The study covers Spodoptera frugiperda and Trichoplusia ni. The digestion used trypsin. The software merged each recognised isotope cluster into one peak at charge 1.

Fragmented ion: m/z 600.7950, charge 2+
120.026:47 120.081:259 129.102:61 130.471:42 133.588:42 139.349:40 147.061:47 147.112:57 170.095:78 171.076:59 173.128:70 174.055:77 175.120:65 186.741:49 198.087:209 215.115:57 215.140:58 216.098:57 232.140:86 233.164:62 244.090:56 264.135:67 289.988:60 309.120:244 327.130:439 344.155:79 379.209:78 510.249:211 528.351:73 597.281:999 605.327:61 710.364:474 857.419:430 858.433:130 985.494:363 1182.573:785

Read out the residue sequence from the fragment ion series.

Converting the precursor at m/z 600.7950 (2+) to neutral mass gives 1199.575 Da.

y ions in order from the C-terminus, measured from water plus a proton (19.018):
y1 175.120: +156.102 = R
y2 232.140: +57.020 = G
y3 379.209: +147.069 = F
y4 510.249: +131.040 = M
y5 597.281: +87.032 = S
y6 710.364: +113.083 = L/I
y8 985.494: +275.130 = a gap that could be F + Q, or K + M(+15.99)
Spacing between the final y ion and MH+: 215.09 = a gap that could be N + T, or Q + S

b series read N-terminus first; origin at a proton (1.007):
b2 216.098: +215.091 = a gap that could be N + T, or Q + S
b3 344.155: +128.057 = Q

Across the two ladders, b 344.155 to the complement of y 710.364: 147.07 = F

Result: [215.091 Da]QFLSMFGR, incomplete where a mass is shown. L stands for leucine or isoleucine, which have the same mass.

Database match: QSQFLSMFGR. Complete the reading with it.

QS accounts for the 215.091 gap (calc. 215.091).
Calculated mass 1199.576 Da; observed 1199.575 Da.

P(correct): 99%
Identified fragments:
ion	m/z
immonium F	120.081
y1	175.120
b2-H2O	198.087
y2-NH3	215.115
b2	216.098
y2	232.140
b3-NH3	327.130
b3	344.155
y3	379.209
y4	510.249
y5	597.281
y6	710.364
y8	985.494